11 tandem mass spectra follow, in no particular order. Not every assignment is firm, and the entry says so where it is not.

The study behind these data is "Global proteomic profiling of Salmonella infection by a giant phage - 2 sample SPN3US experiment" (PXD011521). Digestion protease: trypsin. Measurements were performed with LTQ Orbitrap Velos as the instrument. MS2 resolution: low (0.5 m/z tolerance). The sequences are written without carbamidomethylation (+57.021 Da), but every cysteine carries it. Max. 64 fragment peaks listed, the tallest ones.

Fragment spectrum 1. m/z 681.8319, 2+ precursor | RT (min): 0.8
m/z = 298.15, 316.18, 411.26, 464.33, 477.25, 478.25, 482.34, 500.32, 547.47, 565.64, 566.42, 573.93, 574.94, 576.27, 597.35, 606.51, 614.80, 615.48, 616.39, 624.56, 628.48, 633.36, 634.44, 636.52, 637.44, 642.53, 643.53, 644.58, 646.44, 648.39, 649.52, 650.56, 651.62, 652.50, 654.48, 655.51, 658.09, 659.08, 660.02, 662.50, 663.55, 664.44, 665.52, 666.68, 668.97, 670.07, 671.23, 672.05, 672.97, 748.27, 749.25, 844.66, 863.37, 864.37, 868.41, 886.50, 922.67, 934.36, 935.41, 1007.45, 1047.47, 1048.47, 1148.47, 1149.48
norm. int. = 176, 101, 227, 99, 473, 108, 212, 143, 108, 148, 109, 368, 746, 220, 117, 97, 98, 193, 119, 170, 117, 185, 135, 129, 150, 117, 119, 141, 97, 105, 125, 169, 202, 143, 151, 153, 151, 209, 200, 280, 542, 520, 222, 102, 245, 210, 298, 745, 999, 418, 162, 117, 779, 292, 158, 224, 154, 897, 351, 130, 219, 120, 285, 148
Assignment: TLTIADN[Deamidated]GVGMNR [0.98]
Matched intensity: 50% | Observed mass: 1361.649 Da | Residues whose order the peaks leave open: T1-L2, G10-R13
Peak labels: 298.15 is b3-H2O, 316.18 is b3, 411.26 is b4-H2O, 477.25 is y4, 478.25 is y4 13C, 482.34 is b5-H2O, 500.32 is b5, 574.94 is y11++, 576.27 is y5, 597.35 is b6-H2O, 633.36 is y6, 672.97 is precursor-H2O++, 748.27 is y7, 749.25 is y7 13C, 863.37 is y8, 864.37 is y8 13C, 868.41 is b9-H2O, 886.50 is b9, 934.36 is y9, 935.41 is y9 13C, 1047.47 is y10, 1048.47 is y10 13C, 1148.47 is y11, 1149.48 is y11 13C

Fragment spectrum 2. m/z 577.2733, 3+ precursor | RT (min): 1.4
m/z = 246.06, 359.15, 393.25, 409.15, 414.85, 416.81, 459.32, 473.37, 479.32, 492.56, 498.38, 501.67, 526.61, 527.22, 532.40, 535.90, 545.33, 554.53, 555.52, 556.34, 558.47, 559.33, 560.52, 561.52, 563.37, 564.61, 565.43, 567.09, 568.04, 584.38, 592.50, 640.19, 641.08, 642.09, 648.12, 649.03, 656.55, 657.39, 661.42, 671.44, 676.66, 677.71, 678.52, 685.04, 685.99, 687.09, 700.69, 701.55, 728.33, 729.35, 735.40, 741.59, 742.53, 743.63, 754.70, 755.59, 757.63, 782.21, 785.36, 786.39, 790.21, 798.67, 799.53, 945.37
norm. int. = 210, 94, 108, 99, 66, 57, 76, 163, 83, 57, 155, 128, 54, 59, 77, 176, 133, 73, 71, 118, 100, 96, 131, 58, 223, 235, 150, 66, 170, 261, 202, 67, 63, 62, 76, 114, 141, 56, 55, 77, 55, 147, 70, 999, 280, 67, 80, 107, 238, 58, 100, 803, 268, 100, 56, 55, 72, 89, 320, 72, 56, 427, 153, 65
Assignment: TNFSLN[Deamidated]GPLGGDFSFR [0.98]
Matched intensity: 26% | Observed mass: 1728.798 Da | Residues whose order the peaks leave open: T1-L5, N6-G7, S14-R16
Peak labels: 393.25 is y7++, 409.15 is y3, 416.81 is b8++, 473.37 is b9++, 498.38 is y9++, 501.67 is b10++, 545.33 is b5-H2O, 556.34 is y4, 563.37 is b5, 584.38 is y11++, 671.44 is y5, 728.33 is y6, 729.35 is y6 13C, 735.40 is b7, 785.36 is y7, 786.39 is y7 13C, 945.37 is b9

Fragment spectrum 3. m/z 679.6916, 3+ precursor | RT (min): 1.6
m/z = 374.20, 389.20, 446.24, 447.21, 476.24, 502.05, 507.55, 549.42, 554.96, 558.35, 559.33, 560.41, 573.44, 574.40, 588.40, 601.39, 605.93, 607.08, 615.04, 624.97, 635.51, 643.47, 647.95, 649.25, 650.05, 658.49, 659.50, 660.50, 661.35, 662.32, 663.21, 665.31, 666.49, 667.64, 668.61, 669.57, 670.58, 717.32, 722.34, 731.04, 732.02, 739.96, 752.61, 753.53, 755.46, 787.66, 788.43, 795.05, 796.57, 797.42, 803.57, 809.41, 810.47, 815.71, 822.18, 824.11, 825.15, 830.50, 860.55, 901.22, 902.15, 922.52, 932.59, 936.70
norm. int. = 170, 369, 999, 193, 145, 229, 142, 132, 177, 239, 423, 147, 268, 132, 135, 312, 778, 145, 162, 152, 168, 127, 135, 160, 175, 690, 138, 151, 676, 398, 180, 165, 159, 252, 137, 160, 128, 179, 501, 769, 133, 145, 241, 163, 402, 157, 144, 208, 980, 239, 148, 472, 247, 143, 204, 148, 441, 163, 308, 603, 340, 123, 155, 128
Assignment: TMLNP[Oxidation]GSALLTLSYLGAE[Methyl]R [0.45]; alternatively TM[Oxidation]LNPGSALLTLSYLGAE[Methyl]R [0.45]
Positional isomers that this scan does not fully resolve.
Observed mass: 2036.053 Da
Peak labels for the leading candidate: 389.20 is y3, 446.24 is y4, 447.21 is y4 13C, 558.35 is b11++, 559.33 is y5, 560.41 is y5 13C, 605.93 is b12-H2O++, 615.04 is b12++, 658.49 is b13++, 661.35 is y12++, 717.32 is b7, 722.34 is y6, 731.04 is b14-H2O++, 739.96 is b14++, 796.57 is b15++, 809.41 is y7, 810.47 is y7 13C, 825.15 is b16++, 860.55 is b17++, 922.52 is y8

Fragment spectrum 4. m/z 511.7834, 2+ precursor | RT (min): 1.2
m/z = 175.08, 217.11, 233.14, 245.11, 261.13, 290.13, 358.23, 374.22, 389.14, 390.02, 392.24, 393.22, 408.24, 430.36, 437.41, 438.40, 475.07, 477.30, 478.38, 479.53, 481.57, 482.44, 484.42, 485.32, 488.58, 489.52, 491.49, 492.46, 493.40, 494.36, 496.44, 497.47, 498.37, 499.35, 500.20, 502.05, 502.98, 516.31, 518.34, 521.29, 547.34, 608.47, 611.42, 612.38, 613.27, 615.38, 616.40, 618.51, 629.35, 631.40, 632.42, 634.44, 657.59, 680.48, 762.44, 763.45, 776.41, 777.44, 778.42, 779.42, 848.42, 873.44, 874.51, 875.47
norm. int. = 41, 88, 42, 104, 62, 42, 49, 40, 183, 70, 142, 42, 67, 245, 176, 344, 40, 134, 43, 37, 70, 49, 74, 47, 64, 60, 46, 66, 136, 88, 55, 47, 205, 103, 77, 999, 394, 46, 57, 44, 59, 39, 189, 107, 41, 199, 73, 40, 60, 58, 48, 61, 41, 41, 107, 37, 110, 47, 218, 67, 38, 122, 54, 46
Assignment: FP[Oxidation]FLLVDR [0.55]; alternatively anything else [0.45]
Observed mass: 1021.552 Da
Peak labels: 175.08 is y1, 233.14 is a2, 261.13 is b2, 290.13 is y2, 389.14 is y3, 408.24 is b3, 438.40 is y7++, 502.05 is y4, 521.29 is b4, 615.38 is y5, 634.44 is b5, 762.44 is y6, 763.45 is y6 13C, 848.42 is b7

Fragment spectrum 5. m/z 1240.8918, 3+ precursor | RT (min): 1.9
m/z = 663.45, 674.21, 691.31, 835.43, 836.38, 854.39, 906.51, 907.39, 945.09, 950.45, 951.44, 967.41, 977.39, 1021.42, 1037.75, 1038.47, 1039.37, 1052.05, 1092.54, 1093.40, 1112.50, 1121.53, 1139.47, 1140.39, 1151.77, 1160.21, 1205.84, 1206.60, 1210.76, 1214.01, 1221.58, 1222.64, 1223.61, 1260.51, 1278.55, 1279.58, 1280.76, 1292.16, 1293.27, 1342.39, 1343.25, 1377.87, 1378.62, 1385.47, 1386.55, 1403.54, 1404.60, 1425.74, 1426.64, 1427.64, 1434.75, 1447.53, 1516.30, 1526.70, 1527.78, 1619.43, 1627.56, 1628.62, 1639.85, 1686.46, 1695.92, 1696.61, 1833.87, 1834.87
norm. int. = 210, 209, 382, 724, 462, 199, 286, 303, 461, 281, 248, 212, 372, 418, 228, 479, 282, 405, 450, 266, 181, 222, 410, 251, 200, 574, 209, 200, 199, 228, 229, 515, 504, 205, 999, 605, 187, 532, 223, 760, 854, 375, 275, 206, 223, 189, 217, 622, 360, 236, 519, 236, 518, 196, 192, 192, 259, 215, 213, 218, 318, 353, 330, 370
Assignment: YDANNIYLATTYSETLN[Ammonia-loss]M[Oxidation]TTFGEDSAGDAFIANK [0.35]; alternatively anything else [0.65]
Observed mass: 3719.654 Da
Peak labels: 663.45 is y6, 674.21 is b6-NH3, 691.31 is b6, 835.43 is y8, 836.38 is y8 13C, 854.39 is b7, 906.51 is y9, 950.45 is b8-NH3, 967.41 is b8, 1038.47 is b9, 1039.37 is b9 13C, 1121.53 is b10-H2O, 1139.47 is b10, 1140.39 is b10 13C, 1214.01 is b21++, 1342.39 is y25++, 1377.87 is y26++, 1386.55 is b12-NH3, 1403.54 is b12, 1686.46 is y31++ or b31-H2O++, 1833.87 is b16, 1834.87 is b16 13C

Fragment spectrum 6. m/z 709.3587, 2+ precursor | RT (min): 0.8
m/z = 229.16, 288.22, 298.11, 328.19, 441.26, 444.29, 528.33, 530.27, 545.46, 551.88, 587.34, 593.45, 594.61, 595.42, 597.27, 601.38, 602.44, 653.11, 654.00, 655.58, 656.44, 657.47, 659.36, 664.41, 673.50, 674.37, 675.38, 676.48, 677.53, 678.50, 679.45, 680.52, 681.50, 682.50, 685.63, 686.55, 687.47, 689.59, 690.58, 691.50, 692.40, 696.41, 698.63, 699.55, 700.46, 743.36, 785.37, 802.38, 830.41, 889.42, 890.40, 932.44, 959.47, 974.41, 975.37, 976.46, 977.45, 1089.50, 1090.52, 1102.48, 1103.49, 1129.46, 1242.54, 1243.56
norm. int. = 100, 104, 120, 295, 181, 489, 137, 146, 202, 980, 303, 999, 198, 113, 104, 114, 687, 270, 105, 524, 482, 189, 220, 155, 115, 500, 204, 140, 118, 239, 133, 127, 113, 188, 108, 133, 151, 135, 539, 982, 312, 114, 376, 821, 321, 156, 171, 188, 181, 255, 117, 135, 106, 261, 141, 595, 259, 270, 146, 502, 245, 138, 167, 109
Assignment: DLVISSQSGNQLR with an M+1 precursor [0.90]
Matched intensity: 35% | Observed mass: 1416.703 Da (M+1 peak) | Residues whose order the peaks leave open: D1-L2, N10-Q11
Peak labels: 229.16 is b2, 288.22 is y2, 328.19 is b3, 441.26 is b4, 528.33 is b5, 530.27 is y4, 545.46 is y10++, 587.34 is y5, 597.27 is b6-H2O, 674.37 is y6, 675.38 is y6 13C, 699.55 is precursor-H2O++, 743.36 is b7, 785.37 is y7-NH3, 802.38 is y7, 830.41 is b8, 889.42 is y8, 890.40 is y8 13C, 959.47 is y9-NH3, 976.46 is y9, 977.45 is y9 13C, 1089.50 is y10, 1090.52 is y10 13C, 1129.46 is b11, 1242.54 is b12, 1243.56 is b12 13C

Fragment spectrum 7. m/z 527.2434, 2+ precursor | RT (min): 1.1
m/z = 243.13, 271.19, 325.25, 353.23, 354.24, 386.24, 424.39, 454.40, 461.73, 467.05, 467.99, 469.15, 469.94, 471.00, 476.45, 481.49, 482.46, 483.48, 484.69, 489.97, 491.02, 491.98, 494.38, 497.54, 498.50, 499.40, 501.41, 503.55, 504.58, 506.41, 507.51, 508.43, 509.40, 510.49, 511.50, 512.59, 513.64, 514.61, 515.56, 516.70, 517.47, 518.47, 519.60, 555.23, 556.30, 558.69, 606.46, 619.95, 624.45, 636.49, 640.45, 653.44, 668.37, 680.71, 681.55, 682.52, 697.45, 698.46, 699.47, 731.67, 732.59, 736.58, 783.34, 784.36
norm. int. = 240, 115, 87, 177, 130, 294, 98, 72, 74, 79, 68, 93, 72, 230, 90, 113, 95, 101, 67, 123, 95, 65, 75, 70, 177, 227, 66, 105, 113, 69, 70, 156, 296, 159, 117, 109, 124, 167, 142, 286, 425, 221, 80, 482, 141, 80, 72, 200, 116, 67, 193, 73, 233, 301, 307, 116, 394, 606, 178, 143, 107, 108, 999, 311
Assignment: [Delta:H(2)C(2)]-LMDLGCYR [0.85]; alternatively anything else [0.15]
Matched intensity: 26% | Observed mass: 1052.472 Da | Residues whose order the peaks leave open: L1-M2, G5-R8
Peak labels: 243.13 is a2, 271.19 is b2, 386.24 is b3, 499.40 is b4, 555.23 is y4, 668.37 is y5, 783.34 is y6, 784.36 is y6 13C

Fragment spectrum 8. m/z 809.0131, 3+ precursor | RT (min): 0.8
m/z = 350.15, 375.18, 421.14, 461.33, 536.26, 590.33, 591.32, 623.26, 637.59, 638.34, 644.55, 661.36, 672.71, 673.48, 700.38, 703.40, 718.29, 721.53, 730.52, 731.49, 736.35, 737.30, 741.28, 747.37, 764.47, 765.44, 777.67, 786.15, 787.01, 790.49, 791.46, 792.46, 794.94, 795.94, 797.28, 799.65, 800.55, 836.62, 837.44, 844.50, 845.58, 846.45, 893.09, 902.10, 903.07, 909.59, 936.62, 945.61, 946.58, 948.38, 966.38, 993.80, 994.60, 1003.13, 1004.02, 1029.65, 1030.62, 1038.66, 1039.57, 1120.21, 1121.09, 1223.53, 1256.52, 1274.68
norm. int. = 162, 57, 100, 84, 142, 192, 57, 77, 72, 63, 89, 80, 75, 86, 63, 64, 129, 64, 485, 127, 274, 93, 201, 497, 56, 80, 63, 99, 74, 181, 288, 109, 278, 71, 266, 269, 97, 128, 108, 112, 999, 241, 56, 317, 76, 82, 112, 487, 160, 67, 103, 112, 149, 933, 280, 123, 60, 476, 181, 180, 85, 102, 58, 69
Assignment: ADYADSLTEN[Deamidated]GTHGSDSLESAQR [0.95]
Matched intensity: 63% | Observed mass: 2424.017 Da | Residues whose order the peaks leave open: A1-D2, T12-D16, S20-R23
Peak labels: 350.15 is b3, 421.14 is b4, 461.33 is y4, 536.26 is b5, 590.33 is y5, 591.32 is y5 13C, 623.26 is b6, 644.55 is y12++, 672.71 is y13++, 703.40 is y6, 718.29 is b7-H2O, 721.53 is y14-H2O++, 730.52 is y14++, 736.35 is b7, 737.30 is b7 13C, 747.37 is y21+++, 790.49 is y7, 794.94 is y15++, 845.58 is y16++, 893.09 is y17-H2O++, 902.10 is y17++, 909.59 is b18-H2O++, 936.62 is y18-H2O++, 945.61 is y18++, 948.38 is b9-H2O, 966.38 is b9, 1003.13 is y19++, 1029.65 is y20-H2O++, 1038.66 is y20++, 1120.21 is y21++

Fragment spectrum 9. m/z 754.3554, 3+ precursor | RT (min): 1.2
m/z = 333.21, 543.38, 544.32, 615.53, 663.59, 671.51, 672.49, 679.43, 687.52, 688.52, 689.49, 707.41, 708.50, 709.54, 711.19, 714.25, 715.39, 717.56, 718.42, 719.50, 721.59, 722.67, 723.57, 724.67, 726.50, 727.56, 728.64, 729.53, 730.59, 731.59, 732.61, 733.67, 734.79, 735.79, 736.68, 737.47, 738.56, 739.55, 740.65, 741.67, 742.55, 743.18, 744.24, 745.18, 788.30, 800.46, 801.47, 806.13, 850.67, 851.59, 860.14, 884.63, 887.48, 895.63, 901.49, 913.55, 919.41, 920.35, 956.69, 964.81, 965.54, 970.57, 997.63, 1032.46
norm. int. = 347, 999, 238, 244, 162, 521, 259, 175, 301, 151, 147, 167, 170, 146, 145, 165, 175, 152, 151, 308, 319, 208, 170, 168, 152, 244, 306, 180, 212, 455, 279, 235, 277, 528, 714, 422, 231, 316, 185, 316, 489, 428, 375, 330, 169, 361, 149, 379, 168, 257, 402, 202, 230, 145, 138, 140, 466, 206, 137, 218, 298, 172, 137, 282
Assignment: [Acetyl]-FDGNACVLLNNNSEQPIGTR [0.15]; alternatively [Acetyl]-FDGNACVILNNNSEQPIGTR [0.15]; alternatively anything else [0.70]
The I/L forms fit the peaks equally well.
Observed mass: 2260.044 Da
Peak labels for the leading candidate: 333.21 is y3, 543.38 is y5, 544.32 is y5 13C, 615.53 is y11++, 671.51 is y6, 672.49 is y6 13C, 707.41 is b6, 728.64 is y13++, 731.59 is b13++, 788.30 is b7-H2O, 800.46 is y7, 801.47 is y7 13C, 860.14 is b15++, 887.48 is y8, 919.41 is b8, 920.35 is b8 13C, 1032.46 is b9

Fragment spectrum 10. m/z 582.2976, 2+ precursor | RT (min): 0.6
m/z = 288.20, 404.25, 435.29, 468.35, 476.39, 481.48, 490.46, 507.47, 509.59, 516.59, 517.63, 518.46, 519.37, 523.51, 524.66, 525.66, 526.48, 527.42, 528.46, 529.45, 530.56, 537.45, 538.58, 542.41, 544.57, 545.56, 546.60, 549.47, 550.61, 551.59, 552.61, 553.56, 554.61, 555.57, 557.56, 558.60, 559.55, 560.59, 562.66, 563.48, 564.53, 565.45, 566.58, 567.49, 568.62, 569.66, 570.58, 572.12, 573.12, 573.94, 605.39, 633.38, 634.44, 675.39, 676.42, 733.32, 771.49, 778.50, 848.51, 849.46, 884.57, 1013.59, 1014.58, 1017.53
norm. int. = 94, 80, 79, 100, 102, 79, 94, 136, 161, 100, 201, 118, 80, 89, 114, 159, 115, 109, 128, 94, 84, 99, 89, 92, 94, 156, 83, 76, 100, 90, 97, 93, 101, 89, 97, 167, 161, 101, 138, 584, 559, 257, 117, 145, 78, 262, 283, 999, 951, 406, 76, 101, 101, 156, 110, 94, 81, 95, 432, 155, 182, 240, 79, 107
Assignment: LW[Oxidation]DKETLDK [0.90]
Matched intensity: 10% | Observed mass: 1162.581 Da | Residues whose order the peaks leave open: L1-W2, T6-D8
Peak labels: 288.20 is a2, 476.39 is y4, 605.39 is y5, 733.32 is y6, 848.51 is y7, 849.46 is y7 13C, 1017.53 is b8

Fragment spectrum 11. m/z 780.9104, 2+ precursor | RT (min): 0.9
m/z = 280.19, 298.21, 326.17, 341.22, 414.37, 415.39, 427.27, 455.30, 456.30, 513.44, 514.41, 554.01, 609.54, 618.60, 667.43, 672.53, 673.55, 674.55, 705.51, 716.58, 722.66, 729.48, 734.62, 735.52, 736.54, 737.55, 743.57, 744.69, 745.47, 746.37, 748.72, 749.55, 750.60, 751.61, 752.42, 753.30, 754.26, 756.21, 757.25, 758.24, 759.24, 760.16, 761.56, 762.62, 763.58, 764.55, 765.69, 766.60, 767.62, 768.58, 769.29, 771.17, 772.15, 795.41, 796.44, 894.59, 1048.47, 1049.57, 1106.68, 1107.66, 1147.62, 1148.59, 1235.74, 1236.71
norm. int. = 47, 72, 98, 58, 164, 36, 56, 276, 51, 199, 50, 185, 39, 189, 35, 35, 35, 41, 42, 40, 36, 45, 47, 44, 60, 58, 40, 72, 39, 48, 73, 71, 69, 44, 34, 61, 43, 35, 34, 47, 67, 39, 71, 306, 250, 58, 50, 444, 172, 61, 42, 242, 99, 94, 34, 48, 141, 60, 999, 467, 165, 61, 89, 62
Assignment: [Delta:H(2)C(2)]-EGIEPDQPGVVGPIK [0.85]; alternatively anything else [0.15]
Matched intensity: 62% | Observed mass: 1559.806 Da | Residues whose order the peaks leave open: E1-I3, P5-D6, P8-V10, G12-K15
Peak labels: 298.21 is a3, 326.17 is b3, 414.37 is y4, 415.39 is y4 13C, 427.27 is a4, 455.30 is b4, 456.30 is b4 13C, 513.44 is y5, 514.41 is y5 13C, 554.01 is y11++, 618.60 is y12++, 667.43 is b6, 766.60 is y8, 767.62 is y8 13C, 795.41 is b7, 796.44 is b7 13C, 894.59 is y9, 1048.47 is b10, 1049.57 is b10 13C, 1106.68 is y11, 1107.66 is y11 13C, 1147.62 is b11, 1148.59 is b11 13C, 1235.74 is y12, 1236.71 is y12 13C